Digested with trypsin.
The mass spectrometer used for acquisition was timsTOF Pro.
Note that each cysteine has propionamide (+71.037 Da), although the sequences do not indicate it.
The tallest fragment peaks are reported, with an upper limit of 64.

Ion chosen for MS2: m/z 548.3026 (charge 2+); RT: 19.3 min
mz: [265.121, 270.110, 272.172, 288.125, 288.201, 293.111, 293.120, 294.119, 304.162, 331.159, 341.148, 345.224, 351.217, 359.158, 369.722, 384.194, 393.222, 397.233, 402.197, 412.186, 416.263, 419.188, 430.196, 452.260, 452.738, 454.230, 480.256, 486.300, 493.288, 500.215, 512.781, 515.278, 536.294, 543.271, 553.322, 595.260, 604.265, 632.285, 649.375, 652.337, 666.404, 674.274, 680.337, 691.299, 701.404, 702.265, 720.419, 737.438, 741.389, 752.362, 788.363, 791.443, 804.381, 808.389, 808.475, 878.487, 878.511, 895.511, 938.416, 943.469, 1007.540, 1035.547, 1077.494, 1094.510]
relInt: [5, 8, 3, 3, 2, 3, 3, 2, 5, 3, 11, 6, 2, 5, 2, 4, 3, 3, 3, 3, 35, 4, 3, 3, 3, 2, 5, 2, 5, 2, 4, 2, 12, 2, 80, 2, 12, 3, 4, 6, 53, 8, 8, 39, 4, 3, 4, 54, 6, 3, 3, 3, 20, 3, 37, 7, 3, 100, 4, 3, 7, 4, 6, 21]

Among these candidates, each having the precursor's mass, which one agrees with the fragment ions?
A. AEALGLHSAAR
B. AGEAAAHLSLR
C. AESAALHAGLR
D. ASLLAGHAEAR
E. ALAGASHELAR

Answer C: AESAALHAGLR.

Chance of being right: 0.99
Assigned peaks:
mz,ion
270.110,b(3)-18
288.201,y(2)
331.159,a(4)
341.148,b(4)-18
345.224,y(3)
359.158,b(4)
393.222,int(AALH)
402.197,a(5)
412.186,b(5)-18
416.263,y(4)
430.196,b(5)
512.781,y(10)^2
536.294,y(5)-17
543.271,b(6)
553.322,y(5)
649.375,y(6)-17
652.337,a(7)
666.404,y(6)
680.337,b(7)
720.419,y(7)-17
737.438,y(7)
791.443,y(8)-17
808.389,b(9)
808.475,y(8)
878.487,y(9)-17
895.511,y(9)
1007.540,y(10)-17